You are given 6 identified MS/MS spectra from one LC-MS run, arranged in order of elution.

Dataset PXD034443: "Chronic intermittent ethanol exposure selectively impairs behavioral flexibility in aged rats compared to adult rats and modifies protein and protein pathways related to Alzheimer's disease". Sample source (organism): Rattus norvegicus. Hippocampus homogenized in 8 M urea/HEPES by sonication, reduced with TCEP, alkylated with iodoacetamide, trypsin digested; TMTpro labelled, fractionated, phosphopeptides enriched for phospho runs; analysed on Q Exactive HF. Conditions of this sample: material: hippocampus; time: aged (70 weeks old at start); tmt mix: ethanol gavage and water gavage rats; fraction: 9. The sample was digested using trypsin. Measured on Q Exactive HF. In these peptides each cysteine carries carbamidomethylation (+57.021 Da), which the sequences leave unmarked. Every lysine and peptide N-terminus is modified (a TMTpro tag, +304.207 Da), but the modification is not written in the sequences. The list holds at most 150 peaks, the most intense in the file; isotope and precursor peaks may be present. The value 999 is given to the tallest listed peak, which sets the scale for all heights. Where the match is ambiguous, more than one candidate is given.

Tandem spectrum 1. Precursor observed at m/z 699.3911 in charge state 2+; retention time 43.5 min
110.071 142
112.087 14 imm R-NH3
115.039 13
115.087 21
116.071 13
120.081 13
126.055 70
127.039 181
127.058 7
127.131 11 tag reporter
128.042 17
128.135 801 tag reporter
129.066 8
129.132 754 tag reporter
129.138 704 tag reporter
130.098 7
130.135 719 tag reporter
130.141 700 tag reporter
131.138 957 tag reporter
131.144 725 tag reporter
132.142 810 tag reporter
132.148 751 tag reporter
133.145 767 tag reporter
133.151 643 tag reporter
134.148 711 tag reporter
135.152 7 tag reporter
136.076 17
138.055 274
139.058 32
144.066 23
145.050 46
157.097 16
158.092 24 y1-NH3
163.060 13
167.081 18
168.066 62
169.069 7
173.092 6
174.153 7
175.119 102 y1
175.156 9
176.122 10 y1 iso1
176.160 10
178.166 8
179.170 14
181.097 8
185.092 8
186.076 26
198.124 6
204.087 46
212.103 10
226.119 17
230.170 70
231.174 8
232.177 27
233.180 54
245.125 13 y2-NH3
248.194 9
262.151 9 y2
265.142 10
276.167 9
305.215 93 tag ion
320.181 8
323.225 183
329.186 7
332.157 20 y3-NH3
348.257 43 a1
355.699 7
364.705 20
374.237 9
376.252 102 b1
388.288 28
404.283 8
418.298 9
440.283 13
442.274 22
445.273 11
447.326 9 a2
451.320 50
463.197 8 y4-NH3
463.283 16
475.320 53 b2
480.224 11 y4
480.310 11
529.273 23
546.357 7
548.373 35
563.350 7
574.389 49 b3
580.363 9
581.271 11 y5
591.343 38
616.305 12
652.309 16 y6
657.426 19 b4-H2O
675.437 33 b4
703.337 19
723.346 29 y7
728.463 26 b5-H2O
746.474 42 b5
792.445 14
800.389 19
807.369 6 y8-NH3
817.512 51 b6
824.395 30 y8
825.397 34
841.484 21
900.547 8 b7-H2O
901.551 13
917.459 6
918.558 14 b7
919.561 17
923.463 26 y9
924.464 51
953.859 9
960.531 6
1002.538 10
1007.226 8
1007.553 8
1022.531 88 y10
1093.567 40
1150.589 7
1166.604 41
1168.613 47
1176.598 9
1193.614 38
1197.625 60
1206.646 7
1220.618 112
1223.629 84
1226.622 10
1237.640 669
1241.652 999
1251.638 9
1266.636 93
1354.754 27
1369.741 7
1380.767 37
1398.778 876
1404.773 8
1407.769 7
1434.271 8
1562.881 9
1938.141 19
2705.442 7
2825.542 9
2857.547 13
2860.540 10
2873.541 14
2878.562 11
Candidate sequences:
1. AVVTAATMSSR (confidence 0.90)
Modifications: only the fixed ones
Calculated monoisotopic mass: 1396.7669 Da
Backbone bonds with an ion: 9 of 10
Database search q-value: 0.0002
Precursor neutral mass: 1396.768 Da
Residues the ladder does not order: M8-S9

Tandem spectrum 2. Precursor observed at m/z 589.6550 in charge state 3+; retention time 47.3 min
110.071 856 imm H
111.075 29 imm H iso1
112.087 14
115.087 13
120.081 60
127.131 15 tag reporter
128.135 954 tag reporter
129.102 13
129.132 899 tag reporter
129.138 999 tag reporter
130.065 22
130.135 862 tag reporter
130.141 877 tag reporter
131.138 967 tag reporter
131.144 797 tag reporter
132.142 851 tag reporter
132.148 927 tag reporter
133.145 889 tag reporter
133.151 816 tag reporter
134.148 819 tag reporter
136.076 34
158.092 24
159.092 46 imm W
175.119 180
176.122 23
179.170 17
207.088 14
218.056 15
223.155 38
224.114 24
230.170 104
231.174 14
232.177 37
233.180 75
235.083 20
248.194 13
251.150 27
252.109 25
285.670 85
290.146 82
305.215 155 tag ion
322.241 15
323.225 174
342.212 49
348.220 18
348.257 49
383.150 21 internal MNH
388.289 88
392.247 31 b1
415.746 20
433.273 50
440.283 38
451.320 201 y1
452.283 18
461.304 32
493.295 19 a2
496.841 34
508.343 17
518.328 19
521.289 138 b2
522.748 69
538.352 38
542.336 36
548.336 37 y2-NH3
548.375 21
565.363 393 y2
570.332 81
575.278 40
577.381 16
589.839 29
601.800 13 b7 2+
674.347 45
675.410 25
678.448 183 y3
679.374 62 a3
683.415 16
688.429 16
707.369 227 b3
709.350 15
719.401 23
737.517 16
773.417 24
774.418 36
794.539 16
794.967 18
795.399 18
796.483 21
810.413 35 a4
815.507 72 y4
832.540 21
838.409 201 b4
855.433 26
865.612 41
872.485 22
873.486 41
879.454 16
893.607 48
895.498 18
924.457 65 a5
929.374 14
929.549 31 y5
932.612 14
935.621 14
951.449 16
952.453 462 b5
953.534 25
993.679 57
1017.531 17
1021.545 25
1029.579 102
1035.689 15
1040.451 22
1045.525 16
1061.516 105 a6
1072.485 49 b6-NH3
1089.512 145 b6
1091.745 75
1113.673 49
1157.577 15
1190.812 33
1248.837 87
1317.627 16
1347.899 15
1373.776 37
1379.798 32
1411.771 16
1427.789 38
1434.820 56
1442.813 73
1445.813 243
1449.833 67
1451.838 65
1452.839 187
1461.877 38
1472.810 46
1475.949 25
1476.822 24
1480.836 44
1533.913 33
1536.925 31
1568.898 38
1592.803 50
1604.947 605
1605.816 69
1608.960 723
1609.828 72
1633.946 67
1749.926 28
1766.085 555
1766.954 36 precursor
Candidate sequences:
1. SEWMNHINK (confidence 0.99)
Modifications: only the fixed ones
Calculated monoisotopic mass: 1765.9431 Da
Backbone bonds with an ion: 8 of 8
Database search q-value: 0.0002
Precursor neutral mass: 1765.943 Da
Residues the ladder does not order: none
Likely co-fragmented peptide: KGVVVVGVEDR/3 at m/z 589.03, with y1 = 175.119 | y2 = 290.146 | y5 = 575.278 | y6 = 674.347 | y7 = 773.417 | b2 = 794.539 | y8 = 872.485 | b3 = 893.607 | b5 = 1091.745 | b6 = 1190.812 | b9 = 1475.949

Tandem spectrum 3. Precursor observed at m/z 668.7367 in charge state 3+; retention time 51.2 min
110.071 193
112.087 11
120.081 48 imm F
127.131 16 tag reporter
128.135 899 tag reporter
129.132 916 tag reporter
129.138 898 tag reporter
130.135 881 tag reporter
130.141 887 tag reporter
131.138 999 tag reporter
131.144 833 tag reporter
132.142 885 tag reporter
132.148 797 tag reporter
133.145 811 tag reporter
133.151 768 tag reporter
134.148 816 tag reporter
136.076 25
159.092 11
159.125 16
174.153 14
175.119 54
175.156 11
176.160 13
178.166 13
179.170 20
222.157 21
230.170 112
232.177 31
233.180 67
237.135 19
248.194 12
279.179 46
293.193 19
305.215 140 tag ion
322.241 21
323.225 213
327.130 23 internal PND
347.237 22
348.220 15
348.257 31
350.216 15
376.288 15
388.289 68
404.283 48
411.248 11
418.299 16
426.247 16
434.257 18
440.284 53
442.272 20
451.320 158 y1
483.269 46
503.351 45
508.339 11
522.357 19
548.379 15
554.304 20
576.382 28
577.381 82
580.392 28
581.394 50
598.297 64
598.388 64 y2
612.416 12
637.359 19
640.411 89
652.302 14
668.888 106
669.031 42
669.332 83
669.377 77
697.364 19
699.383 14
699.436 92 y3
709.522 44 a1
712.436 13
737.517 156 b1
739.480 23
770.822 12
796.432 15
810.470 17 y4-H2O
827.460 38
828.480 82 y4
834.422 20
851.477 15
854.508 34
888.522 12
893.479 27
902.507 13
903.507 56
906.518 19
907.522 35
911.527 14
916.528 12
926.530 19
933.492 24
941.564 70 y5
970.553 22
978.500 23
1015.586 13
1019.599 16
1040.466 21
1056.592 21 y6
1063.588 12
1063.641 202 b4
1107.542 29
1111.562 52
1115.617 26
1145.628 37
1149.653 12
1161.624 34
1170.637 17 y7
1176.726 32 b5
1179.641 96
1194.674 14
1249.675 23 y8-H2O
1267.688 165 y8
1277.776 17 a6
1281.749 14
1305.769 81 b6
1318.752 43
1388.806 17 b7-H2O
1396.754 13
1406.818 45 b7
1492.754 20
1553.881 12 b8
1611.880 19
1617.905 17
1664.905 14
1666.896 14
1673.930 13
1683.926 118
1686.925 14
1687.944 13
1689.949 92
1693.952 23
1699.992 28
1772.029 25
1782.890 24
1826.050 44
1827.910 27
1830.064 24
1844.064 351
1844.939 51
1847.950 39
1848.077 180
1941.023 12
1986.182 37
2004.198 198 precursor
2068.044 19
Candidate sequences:
1. KPNDIETFK (confidence 0.99)
Modifications: only the fixed ones
Calculated monoisotopic mass: 2003.1873 Da
Backbone bonds with an ion: 8 of 8
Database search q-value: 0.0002
Precursor neutral mass: 2003.188 Da
Residues the ladder does not order: none

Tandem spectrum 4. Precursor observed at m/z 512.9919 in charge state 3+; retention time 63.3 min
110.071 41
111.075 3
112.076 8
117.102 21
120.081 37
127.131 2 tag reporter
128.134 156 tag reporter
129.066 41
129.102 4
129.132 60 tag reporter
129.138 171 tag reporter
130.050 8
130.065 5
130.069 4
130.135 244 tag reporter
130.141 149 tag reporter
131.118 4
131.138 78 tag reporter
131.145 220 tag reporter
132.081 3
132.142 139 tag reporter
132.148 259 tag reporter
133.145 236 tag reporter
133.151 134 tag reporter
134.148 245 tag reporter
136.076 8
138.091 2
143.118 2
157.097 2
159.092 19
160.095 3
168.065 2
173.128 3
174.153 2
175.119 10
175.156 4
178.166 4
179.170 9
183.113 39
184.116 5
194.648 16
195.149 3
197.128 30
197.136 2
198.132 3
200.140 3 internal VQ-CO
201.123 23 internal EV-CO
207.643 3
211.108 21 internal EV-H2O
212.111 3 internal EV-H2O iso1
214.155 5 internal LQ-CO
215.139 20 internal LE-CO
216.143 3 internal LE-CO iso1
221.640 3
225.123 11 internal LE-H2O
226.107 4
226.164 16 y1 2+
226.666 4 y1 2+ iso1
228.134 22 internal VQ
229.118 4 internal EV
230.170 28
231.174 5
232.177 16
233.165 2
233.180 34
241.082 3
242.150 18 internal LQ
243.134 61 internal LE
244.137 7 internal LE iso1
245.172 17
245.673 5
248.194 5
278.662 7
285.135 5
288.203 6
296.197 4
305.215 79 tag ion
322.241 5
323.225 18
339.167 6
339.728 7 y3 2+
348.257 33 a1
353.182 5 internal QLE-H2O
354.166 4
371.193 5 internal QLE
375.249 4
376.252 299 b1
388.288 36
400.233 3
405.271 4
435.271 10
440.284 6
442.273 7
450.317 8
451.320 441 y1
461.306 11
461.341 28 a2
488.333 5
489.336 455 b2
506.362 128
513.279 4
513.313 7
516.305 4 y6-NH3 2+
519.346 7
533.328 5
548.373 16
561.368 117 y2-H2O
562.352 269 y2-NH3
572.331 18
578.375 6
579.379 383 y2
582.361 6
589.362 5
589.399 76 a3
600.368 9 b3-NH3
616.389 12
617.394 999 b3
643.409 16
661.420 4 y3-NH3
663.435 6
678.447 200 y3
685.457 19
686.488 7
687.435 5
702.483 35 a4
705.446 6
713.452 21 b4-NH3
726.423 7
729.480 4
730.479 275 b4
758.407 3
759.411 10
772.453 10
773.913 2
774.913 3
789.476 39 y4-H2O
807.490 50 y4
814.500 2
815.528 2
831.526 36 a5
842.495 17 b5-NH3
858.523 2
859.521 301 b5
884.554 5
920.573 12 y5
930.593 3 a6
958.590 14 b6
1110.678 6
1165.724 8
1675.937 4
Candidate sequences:
1. ALQLEVQK (confidence 0.99)
Modifications: only the fixed ones
Calculated monoisotopic mass: 1535.9532 Da
Backbone bonds with an ion: 7 of 7
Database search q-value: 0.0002
Precursor neutral mass: 1535.954 Da
Residues the ladder does not order: none

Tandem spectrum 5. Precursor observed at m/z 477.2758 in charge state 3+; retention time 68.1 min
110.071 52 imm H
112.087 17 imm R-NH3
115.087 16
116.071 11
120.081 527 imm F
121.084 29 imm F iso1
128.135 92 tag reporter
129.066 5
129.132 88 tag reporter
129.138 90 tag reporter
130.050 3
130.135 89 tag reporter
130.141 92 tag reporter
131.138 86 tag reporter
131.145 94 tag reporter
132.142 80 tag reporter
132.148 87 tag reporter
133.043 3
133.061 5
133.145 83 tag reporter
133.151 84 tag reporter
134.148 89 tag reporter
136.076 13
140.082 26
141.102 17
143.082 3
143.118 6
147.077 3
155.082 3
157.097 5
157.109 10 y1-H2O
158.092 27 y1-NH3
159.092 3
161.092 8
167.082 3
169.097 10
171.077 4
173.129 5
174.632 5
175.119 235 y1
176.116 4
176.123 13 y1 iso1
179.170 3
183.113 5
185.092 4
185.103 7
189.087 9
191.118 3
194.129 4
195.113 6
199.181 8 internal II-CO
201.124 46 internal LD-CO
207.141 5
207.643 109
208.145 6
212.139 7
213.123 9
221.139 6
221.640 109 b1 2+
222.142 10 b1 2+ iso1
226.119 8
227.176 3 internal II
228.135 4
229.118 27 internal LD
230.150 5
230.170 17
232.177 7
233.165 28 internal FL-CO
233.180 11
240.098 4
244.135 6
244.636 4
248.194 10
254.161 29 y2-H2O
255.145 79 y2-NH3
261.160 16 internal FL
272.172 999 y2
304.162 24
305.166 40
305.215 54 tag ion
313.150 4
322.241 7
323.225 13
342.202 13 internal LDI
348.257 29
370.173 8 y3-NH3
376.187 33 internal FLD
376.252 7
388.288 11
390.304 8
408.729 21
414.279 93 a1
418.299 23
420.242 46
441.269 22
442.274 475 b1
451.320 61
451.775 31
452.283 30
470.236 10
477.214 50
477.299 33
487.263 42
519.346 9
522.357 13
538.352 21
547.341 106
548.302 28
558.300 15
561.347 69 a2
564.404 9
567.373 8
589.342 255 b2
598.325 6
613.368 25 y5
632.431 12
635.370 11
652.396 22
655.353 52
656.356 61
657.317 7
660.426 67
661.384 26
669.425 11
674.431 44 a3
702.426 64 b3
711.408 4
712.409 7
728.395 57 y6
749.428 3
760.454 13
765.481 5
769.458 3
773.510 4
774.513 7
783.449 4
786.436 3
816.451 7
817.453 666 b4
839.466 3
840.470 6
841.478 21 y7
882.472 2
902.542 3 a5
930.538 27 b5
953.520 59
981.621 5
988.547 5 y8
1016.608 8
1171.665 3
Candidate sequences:
1. HFLDIIDPR (confidence 0.99)
Modifications: only the fixed ones
Calculated monoisotopic mass: 1428.8050 Da
Backbone bonds with an ion: 7 of 8
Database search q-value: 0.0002
Precursor neutral mass: 1428.806 Da
Residues the ladder does not order: I6-D7

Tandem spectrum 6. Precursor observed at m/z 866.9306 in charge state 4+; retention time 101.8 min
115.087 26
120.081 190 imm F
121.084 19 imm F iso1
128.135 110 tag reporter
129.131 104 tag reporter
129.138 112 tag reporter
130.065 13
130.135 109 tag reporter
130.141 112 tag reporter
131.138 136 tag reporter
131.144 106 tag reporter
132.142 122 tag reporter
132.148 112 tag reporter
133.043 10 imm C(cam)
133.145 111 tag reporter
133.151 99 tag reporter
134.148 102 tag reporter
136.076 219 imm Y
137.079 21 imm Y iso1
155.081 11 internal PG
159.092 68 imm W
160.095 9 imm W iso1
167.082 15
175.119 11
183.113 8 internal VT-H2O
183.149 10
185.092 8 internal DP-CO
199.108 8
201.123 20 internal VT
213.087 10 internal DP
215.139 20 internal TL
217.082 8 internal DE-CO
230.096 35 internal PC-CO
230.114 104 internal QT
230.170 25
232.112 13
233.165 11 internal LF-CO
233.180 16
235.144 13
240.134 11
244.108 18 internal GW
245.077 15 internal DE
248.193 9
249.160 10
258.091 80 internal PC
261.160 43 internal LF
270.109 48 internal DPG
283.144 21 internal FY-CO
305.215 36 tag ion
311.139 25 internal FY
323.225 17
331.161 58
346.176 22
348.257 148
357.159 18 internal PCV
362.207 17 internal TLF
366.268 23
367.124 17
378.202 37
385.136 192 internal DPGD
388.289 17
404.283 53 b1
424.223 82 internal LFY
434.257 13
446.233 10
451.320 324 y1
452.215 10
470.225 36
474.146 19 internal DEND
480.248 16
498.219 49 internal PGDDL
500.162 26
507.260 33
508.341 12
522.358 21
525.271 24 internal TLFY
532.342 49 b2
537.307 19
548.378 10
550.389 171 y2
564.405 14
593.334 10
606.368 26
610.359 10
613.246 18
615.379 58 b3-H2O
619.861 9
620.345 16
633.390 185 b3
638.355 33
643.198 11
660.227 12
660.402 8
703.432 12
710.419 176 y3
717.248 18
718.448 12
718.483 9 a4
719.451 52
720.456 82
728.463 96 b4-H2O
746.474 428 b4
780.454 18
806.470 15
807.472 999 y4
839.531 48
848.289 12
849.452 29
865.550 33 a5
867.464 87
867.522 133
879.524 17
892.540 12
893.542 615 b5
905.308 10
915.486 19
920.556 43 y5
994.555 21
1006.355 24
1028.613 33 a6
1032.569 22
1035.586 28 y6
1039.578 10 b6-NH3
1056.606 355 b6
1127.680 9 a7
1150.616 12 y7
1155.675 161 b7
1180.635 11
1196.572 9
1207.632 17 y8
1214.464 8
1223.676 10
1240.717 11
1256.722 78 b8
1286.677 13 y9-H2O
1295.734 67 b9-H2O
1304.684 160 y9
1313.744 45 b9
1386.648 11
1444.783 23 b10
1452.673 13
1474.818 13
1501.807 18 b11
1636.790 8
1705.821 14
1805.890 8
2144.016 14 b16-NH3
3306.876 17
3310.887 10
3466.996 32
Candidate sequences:
1. VQTLFYVTGMGWDENDPGDDLPCVK (confidence 0.99)
Modifications: only the fixed ones
Calculated monoisotopic mass: 3463.6925 Da
Backbone bonds with an ion: 20 of 24
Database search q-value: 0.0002
Precursor neutral mass: 3463.693 Da
Residues the ladder does not order: W12-D16